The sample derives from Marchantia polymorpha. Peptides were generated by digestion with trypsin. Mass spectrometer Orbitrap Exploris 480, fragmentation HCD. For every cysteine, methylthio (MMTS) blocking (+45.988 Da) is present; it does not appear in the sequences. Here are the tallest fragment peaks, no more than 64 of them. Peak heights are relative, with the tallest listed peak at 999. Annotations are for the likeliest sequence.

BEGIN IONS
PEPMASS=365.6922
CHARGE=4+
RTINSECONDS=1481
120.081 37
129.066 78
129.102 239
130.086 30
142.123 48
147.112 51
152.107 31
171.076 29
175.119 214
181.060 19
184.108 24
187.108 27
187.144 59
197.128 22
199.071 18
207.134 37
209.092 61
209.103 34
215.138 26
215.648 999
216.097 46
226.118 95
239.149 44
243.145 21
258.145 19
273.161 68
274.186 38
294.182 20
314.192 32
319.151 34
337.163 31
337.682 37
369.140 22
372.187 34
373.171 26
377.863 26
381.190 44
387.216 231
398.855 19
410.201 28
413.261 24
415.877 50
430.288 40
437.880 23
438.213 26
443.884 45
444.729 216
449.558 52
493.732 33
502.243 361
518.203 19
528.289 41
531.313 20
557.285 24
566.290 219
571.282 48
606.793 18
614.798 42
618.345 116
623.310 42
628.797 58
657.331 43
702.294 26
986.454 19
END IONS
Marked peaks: y1 +R 175.119, y3 +VR 430.288, y3²⁺ 215.648, y4²⁺ +D 273.161, y5²⁺ +E 337.682, y6²⁺ +V 387.216, y7²⁺ +D 444.729, y8²⁺ +D 502.243, y9²⁺ +K 566.290, y9³⁺ 377.863, y10²⁺ +N 623.310, y10³⁺ 415.877, y11³⁺ +T 449.558, b2 +LT 215.138, y2-NH3 314.192, y3-NH3 413.261, y3-NH3²⁺ 207.134, y4-NH3 528.289, y5-NH3 657.331, y8-NH3 986.454, y8-NH3²⁺ 493.732, y9-H2O²⁺ 557.285, y10-NH3²⁺ 614.798, b2-H2O 197.128, a2 187.144, internal TN 216.097, internal NK 243.145
Leading candidate: LTNKDDVEDVRR (prob. 0.99)
Modified residues: none; Formula: C59H102N20O23; Theoretical neutral mass: 1458.7427 Da; Matched intensity: 66%; Observed mass: 1458.740 Da; Stretches of unproven order: V10-R11